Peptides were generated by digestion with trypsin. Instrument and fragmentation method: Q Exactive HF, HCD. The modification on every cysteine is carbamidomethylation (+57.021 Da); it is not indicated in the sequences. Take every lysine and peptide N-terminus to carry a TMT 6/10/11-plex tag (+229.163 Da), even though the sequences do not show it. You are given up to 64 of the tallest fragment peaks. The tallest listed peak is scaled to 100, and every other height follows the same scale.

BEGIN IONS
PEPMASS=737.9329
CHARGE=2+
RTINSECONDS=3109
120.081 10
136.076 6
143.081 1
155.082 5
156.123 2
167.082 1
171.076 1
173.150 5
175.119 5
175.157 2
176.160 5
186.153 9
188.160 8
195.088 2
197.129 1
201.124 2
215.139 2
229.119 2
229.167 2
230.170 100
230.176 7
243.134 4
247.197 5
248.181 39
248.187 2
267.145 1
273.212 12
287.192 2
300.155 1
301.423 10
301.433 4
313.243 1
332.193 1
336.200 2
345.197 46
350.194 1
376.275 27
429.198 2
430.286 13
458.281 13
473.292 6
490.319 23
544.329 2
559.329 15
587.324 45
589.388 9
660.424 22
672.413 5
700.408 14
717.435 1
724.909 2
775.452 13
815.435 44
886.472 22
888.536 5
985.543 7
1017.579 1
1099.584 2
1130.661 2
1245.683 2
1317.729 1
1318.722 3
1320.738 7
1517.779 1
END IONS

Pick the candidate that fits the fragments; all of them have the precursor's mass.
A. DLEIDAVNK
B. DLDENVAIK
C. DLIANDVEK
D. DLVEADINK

Select A (DLEIDAVNK).

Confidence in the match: very high, 99%
Fragment matches:
ion	m/z
y1	376.275
y2	490.319
y3	589.388
y4	660.424
y5	775.452
y6	888.536
y7	1017.579
y8	1130.661
b1	345.197
b2	458.281
b3	587.324
b4	700.408
b5	815.435
b6	886.472
b7	985.543
b8	1099.584
y2-NH3	473.292
a2	430.286
a3	559.329
a4	672.413
internal ID-CO	201.124
internal LE-CO	215.139
internal ID	229.119
internal LE	243.134
internal IDA	300.155
internal EIDA	429.198
whole tag	230.170